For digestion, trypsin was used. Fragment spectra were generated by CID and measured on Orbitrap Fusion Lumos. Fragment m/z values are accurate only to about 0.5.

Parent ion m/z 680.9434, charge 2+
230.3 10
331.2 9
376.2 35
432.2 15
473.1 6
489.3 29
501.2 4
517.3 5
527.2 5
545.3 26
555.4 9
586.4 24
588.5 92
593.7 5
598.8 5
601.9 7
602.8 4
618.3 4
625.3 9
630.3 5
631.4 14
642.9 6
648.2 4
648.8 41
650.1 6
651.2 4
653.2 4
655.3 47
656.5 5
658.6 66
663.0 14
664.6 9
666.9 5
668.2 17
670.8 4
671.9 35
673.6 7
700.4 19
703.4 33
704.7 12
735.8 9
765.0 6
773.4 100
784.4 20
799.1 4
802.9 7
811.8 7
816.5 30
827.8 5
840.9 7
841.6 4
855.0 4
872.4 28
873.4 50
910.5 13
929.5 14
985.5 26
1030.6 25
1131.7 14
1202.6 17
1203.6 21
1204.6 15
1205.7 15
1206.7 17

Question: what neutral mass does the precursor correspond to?
1359.872 Da, found by subtracting 1.00728 from the m/z and multiplying the difference by 2.

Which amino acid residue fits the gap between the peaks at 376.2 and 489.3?
Gap of 113.1 observed, consistent with residue mass 113.1 for leucine or isoleucine (L/I).

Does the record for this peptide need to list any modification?
Yes. Mods: a TMT 6/10/11-plex tag on the N-terminus and a TMT 6/10/11-plex tag on K8.

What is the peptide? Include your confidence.
(tmt)-TTLIDVIK(tmt)
Match probability: 99%

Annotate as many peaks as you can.
331.2 is b(1); 376.2 is y(1); 432.2 is b(2); 489.3 is y(2); 517.3 is a(3); 527.2 is b(3)-H2O; 545.3 is b(3); 588.5 is y(3); 630.3 is a(4); 671.9 is prec-H2O++; 703.4 is y(4); 773.4 is b(5); 816.5 is y(5); 872.4 is b(6); 929.5 is y(6); 985.5 is b(7); 1030.6 is y(7)

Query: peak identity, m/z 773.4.
The ion observed at m/z 773.4 is b(5). It represents the first 5 residues (TTLID), charge 1+.

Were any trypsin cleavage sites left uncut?
The peptide contains none.

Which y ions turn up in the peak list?
y1, y2, y3, y4, y5, y6 and y7.